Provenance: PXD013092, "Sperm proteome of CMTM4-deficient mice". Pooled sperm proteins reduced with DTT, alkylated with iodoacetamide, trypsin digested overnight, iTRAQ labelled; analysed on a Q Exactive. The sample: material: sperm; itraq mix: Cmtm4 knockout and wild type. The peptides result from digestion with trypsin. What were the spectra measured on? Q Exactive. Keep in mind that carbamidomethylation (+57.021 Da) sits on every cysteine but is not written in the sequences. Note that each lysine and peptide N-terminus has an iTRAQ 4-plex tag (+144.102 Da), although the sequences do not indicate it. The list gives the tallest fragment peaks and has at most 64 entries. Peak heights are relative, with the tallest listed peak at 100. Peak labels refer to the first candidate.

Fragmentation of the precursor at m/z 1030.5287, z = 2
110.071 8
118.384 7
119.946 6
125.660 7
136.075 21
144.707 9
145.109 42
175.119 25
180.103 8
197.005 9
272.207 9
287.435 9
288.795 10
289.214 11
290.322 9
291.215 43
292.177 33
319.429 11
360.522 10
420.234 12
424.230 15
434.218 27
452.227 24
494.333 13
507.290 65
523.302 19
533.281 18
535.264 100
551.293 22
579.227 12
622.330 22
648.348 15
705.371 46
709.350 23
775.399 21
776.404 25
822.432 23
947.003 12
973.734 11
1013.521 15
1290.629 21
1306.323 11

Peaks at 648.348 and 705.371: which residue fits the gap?
Observed difference: 57.023. Matching residue: glycine (G). Residue mass: 57.021.

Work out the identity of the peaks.
136.075 (imm(Y)) | 145.109 (cleaved tag) | 291.215 (y1) | 292.177 (b1) | 420.234 (b2) | 507.290 (y3) | 535.264 (b3) | 648.348 (b4) | 705.371 (b5) | 709.350 (y5) | 776.404 (b6) | 822.432 (y6)

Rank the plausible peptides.
1. FQDLGAAYEVLSDSEK (confidence 99%)

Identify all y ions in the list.
y1, y3, y5 and y6.

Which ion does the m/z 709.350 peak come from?
The annotation at m/z 709.350 is y5, which stands for the last 5 residues (SDSEK), charge 1+.

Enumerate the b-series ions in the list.
b1, b2, b3, b4, b5 and b6.